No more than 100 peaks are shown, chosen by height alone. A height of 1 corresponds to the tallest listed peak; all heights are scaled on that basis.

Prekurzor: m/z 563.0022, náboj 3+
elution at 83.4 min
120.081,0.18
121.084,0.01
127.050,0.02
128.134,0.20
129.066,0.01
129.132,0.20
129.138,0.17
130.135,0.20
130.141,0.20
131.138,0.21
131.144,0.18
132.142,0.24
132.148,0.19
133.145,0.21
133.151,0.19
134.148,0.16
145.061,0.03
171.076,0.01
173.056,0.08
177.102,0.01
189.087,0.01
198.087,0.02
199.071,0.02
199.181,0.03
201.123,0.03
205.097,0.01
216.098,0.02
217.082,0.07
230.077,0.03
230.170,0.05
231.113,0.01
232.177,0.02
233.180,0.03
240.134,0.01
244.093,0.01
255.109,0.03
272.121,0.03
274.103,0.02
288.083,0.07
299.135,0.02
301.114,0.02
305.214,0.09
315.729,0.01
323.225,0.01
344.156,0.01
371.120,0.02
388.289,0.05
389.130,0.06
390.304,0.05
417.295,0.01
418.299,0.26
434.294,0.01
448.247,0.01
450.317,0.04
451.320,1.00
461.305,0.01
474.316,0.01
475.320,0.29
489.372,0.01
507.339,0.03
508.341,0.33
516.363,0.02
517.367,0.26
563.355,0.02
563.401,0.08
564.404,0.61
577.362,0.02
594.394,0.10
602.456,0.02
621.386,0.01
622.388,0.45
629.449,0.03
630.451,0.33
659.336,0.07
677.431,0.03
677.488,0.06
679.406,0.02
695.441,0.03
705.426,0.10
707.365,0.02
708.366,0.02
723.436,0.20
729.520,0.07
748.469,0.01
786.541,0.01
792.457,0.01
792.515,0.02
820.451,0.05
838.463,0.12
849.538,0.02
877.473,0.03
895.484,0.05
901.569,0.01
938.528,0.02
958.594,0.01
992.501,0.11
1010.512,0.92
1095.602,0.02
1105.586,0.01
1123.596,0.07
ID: [TMTpro]-LGFTDGDLLK[TMTpro], very high
Modifications: a TMTpro tag on the N-terminus and a TMTpro tag on K10; Elemental formula: C65[13C]14H129N13[15N]4O22; Calculated mass: 1685.9849 Da; Share of listed intensity explained: 73%; Cleavages seen: 9 of 9; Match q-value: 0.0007; Source protein: Glutamate receptor 2 (Gria2, P19491); Residues: 240-249; Organism: Rattus norvegicus; Specificity: one end was not made by the enzyme
Peak annotations: 120.081 is immonium F; 121.084 is immonium F iso1; 128.134 is reporter ion; 129.132 is reporter ion; 129.138 is reporter ion; 130.135 is reporter ion; 130.141 is reporter ion; 131.138 is reporter ion; 131.144 is reporter ion; 132.142 is reporter ion; 132.148 is reporter ion; 133.145 is reporter ion; 133.151 is reporter ion; 134.148 is reporter ion; 145.061 is DG-CO internal; 173.056 is DG internal; 177.102 is GF-CO internal; 189.087 is TD-CO internal; 199.071 is TD-H2O internal; 205.097 is GF internal; 217.082 is TD internal; 274.103 is TDG internal; 288.083 is DGD internal; 305.214 is cleaved tag; 389.130 is TDGD internal; 390.304 is a(1); 418.299 is b(1); 434.294 is y(1)-NH3; 451.320 is y(1); 475.320 is b(2); 594.394 is a(3); 622.388 is b(3); 677.488 is y(3); 695.441 is a(4); 705.426 is b(4)-H2O; 723.436 is b(4); 792.515 is y(4); 820.451 is b(5)-H2O; 838.463 is b(5); 849.538 is y(5); 877.473 is b(6)-H2O; 895.484 is b(6); 992.501 is b(7)-H2O; 1010.512 is b(7); 1095.602 is a(8); 1105.586 is b(8)-H2O; 1123.596 is b(8)

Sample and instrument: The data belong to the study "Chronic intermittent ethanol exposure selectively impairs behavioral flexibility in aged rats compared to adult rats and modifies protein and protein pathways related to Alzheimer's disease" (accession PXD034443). Source organism: Rattus norvegicus. Sample conditions: material: hippocampus; time: aged (70 weeks old at start); tmt mix: ethanol gavage and water gavage rats; fraction: 8. Protein digestion was performed with trypsin. MS/MS acquired on Q Exactive HF.